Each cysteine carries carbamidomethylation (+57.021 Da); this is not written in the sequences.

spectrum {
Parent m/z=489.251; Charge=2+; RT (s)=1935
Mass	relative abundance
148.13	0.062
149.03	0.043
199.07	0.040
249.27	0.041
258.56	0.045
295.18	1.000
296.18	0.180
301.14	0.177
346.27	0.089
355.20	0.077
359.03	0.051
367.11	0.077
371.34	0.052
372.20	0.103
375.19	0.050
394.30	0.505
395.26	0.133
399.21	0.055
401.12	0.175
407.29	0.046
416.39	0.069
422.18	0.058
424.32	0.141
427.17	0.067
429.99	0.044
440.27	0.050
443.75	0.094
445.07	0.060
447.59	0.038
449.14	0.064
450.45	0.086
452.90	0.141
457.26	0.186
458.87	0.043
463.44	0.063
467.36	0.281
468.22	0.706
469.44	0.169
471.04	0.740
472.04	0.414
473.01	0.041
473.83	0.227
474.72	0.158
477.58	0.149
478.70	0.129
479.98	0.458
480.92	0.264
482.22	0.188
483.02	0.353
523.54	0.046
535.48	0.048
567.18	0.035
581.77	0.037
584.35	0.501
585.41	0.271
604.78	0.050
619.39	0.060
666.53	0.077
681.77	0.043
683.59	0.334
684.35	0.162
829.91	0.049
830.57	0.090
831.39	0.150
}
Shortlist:
- NGEAIVVFE	98%
Modified residues: none
Calculated monoisotopic mass: 976.4866 Da
Backbone bonds with an ion: 5 of 8
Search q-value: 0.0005
Ion assignments: 148.13 is y1 | 295.18 is y2 | 301.14 is b3 | 355.20 is b4-17 | 372.20 is b4 | 394.30 is y3 | 395.26 is y3 M+1 | 457.26 is a5 | 467.36 is b5-18 | 468.22 is b5-17 | 479.98 is p-18^2+ | 584.35 is b6 | 830.57 is b8

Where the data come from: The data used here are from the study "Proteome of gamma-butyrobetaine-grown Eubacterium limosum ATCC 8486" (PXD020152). Origin (species): Eubacterium limosum. Sample details: strain: ATCC 8486; genome: CP019962.1; material: cells; treatment: gamma-butyrobetaine as growth substrate; dose: 50 mM; medium: defined anaerobic low salt medium. The proteins were cleaved with trypsin. Instrument used: Orbitrap Fusion. Low-resolution MS/MS; allow 0.5 m/z on fragment masses.